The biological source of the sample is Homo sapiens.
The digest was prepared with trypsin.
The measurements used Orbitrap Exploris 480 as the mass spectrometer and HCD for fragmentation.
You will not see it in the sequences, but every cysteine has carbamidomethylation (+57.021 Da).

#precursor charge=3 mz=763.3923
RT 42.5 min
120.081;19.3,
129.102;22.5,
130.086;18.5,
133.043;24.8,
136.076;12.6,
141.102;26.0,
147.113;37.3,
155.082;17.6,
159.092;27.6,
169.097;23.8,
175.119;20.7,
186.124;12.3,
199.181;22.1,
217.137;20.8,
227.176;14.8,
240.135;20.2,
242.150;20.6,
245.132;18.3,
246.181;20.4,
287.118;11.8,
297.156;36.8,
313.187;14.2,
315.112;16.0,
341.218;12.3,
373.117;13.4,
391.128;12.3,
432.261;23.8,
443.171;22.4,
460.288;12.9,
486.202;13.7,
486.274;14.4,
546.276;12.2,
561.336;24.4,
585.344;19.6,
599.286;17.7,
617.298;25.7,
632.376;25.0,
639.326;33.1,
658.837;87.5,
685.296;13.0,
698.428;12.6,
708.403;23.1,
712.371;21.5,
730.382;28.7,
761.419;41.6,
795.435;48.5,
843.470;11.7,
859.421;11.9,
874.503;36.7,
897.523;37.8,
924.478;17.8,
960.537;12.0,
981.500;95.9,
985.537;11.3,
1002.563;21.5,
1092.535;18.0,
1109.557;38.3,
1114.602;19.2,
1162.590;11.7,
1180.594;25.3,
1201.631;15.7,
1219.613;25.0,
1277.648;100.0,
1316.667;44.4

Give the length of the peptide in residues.
Residues: 19.

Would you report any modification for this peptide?
No, nothing to report.

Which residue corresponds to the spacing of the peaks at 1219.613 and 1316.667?
The separation is 97.054, consistent with proline (P) at residue mass 97.053.

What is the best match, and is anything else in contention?
* LLCETLLEPGCQLESLWVK [0.99]

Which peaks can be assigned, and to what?
129.102 → y_1-H2O
130.086 → y_1-NH3
133.043 → C(cam) immonium
147.113 → y_1
159.092 → W immonium
199.181 → a_2
227.176 → b_2
246.181 → y_2
315.112 → int PGC
373.117 → int CET-H2O
391.128 → int CET
432.261 → y_3
443.171 → int PGCQ
599.286 → b_5-H2O
617.298 → b_5
632.376 → y_5
658.837 → y_11++
685.296 → int PGCQLE
712.371 → b_6-H2O
730.382 → b_6
761.419 → y_6
843.470 → b_7
874.503 → y_7
985.537 → y_8-NH3
1002.563 → y_8
1162.590 → y_9
1219.613 → y_10
1316.667 → y_11
Likely also present: MLLQVLQALPAQGESFTTLAR (3+, m/z 763.09): y_1 175.119, b_2 245.132, y_4 460.288, b_4 486.274, y_5 561.336, b_5 585.344, b_6 698.428, y_6 708.403, y_7 795.435, b_8 897.523, y_8 924.478, y_9 981.500, y_10 1109.557, y_11 1180.594, y_12 1277.648